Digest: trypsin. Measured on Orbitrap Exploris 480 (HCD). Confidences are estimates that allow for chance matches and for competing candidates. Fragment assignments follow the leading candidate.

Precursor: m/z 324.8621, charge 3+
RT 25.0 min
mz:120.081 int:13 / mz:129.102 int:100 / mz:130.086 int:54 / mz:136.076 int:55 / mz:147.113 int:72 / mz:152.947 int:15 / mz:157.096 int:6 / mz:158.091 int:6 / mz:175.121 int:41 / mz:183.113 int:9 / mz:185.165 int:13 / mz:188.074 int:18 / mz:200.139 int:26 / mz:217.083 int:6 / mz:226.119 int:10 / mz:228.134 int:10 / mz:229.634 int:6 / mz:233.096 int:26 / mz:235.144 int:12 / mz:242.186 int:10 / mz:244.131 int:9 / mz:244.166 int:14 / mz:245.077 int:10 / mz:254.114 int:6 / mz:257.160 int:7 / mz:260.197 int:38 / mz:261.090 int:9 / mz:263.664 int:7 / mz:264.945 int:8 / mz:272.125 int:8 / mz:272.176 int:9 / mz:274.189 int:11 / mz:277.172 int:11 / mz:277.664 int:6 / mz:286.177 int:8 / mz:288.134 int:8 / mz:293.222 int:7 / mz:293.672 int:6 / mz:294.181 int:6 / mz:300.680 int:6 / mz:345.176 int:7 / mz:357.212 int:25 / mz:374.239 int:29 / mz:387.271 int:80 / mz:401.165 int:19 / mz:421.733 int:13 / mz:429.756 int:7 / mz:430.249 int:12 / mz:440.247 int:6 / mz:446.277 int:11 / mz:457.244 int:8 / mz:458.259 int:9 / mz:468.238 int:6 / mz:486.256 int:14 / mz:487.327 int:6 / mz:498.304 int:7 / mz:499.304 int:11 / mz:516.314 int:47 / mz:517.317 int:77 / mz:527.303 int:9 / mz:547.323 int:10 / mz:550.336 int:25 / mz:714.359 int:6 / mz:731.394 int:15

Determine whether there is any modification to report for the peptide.
Negative.

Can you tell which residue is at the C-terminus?
K (lysine).

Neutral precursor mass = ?
971.564 Da, the result of (m/z minus 1.00728) times 3.

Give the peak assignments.
y1 147.11
y2 260.20
y3 374.24
y4 487.33
y4 2+ 244.17
y7 2+ 430.25
b4 486.26
y1-H2O 129.10
y1-NH3 130.09
y2-H2O 242.19
y3-NH3 357.21
y7-NH3 2+ 421.73
a4 458.26

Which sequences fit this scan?
IEDKINLK 99%

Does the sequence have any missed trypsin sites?
Count: 1. Location: after K4.

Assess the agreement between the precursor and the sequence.
m/z (calc) = 324.8623; error = -0.7 ppm.

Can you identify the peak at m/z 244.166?
The ion at m/z 244.166 is y4 2+, corresponding to the last 4 residues (INLK), charge 2+.

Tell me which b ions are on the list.
b4.